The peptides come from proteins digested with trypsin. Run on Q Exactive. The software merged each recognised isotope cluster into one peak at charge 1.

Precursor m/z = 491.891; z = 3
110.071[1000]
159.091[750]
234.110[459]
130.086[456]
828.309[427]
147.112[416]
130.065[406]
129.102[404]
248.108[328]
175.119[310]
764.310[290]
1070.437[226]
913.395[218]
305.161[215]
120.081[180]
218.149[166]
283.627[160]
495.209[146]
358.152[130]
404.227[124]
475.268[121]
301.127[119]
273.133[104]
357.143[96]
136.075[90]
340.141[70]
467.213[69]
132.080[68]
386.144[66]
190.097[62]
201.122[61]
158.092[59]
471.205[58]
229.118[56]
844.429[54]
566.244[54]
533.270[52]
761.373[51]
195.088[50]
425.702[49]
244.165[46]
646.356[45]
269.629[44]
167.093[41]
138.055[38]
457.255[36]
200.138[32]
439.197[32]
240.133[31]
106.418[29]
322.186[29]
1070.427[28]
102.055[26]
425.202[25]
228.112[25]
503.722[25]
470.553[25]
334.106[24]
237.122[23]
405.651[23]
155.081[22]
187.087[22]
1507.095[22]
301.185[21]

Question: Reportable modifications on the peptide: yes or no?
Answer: Yes, list oxidation on M6.

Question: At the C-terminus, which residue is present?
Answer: The residue is lysine (K).

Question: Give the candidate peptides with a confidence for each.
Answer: HYGHAM[+15.9949]DIEWAK - 0.99

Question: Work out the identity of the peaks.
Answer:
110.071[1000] [imm. H]
159.091[750] [imm. W]
234.110[459] [unknown]
130.086[456] [y1-NH3]
828.309[427] [b7]
147.112[416] [y1]
130.065[406] [unknown]
129.102[404] [y1-H2O]
248.108[328] [b4++]
175.119[310] [unknown]
764.310[290] [b7-CH4SO]
1070.437[226] [b9]
913.395[218] [unknown]
305.161[215] [unknown]
120.081[180] [unknown]
218.149[166] [y2]
283.627[160] [b5++]
495.209[146] [b4]
358.152[130] [b3]
404.227[124] [y3]
475.268[121] [unknown]
301.127[119] [b2]
273.133[104] [a2]
357.143[96] [b6++]
136.075[90] [imm. Y]
340.141[70] [b3-H2O]
467.213[69] [a4]
132.080[68] [unknown]
386.144[66] [unknown]
190.097[62] [unknown]
201.122[61] [y2-NH3]
158.092[59] [unknown]
471.205[58] [b8++]
229.118[56] [DI internal]
844.429[54] [unknown]
566.244[54] [b5]
533.270[52] [y4]
761.373[51] [y6]
195.088[50] [GH internal]
425.702[49] [unknown]
244.165[46] [unknown]
646.356[45] [y5]
269.629[44] [unknown]
167.093[41] [GH-CO internal]
138.055[38] [unknown]
457.255[36] [unknown]
200.138[32] [y2-H2O]
439.197[32] [unknown]
240.133[31] [unknown]
106.418[29] [unknown]
322.186[29] [unknown]
1070.427[28] [unknown]
102.055[26] [imm. E]
425.202[25] [unknown]
228.112[25] [unknown]
503.722[25] [unknown]
470.553[25] [prec-CH4SO+++]
334.106[24] [AM[+15.9949]D internal]
237.122[23] [unknown]
405.651[23] [b7-H2O++]
155.081[22] [unknown]
187.087[22] [unknown]
1507.095[22] [unknown]
301.185[21] [unknown]